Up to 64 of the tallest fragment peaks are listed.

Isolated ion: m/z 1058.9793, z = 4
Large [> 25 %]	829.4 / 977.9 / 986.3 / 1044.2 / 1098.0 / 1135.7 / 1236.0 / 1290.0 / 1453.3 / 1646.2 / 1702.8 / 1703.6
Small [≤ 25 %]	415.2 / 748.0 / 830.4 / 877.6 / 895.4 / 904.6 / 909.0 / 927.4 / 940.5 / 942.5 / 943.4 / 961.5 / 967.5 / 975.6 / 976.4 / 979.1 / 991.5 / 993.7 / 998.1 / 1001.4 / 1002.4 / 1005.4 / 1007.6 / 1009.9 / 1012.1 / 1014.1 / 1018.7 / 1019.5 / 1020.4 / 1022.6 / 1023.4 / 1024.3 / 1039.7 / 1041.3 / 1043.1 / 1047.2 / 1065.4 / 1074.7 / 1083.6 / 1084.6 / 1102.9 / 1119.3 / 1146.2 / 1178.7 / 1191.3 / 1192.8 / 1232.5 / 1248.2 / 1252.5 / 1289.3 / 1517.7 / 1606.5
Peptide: unknown
Neutral mass: 4231.888 Da

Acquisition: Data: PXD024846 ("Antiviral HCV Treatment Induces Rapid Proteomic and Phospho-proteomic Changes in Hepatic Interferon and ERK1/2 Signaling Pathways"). The origin of the sample is Homo sapiens. The instrument used was Orbitrap Fusion. Expect fragment mass errors of up to 0.5 m/z.